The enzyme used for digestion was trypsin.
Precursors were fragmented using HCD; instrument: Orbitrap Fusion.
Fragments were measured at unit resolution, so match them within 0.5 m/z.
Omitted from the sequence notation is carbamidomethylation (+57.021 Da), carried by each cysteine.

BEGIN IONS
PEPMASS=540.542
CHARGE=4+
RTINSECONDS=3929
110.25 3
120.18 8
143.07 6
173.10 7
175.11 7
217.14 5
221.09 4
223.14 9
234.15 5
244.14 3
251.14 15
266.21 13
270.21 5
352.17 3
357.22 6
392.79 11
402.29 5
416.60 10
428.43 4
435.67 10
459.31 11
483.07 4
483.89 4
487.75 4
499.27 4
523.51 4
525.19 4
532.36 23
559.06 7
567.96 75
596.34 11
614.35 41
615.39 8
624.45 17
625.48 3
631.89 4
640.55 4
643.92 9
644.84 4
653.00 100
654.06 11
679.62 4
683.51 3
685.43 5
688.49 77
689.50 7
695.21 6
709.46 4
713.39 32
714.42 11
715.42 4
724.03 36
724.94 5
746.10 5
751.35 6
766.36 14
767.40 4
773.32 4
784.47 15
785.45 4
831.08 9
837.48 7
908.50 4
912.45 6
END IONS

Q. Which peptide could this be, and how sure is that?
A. HLTFDVAAGLAGRVPDHVQR
Estimated confidence: confident
Close rivals: none found

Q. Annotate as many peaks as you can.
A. 120.18 F immonium | 175.11 y(1) | 223.14 a(2) | 251.14 b(2) | 352.17 b(3) | 357.22 b(6)²⁺ | 392.79 b(7)²⁺ | 402.29 y(3) | 416.60 y(11)³⁺ | 435.67 y(12)³⁺ | 459.31 y(13)³⁺ | 499.27 b(4) | 532.36 y(9)²⁺ | 567.96 y(10)²⁺ | 596.34 b(5)-H2O | 614.35 b(5) | 624.45 y(11)²⁺ | 643.92 y(12)-H2O²⁺ | 653.00 y(12)²⁺ | 688.49 y(13)²⁺ | 713.39 b(6) | 714.42 b(6) 13C | 724.03 y(14)²⁺ | 751.35 y(6) | 766.36 b(7)-H2O | 767.40 b(7)-H2O 13C | 784.47 b(7) | 785.45 b(7) 13C | 831.08 y(16)²⁺ | 837.48 b(8)-H2O | 912.45 b(9)

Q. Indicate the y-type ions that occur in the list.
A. y1, y3, y6, y9, y10, y11, y12, y13, y14 and y16.

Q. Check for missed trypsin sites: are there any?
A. Missed after R13; count 1.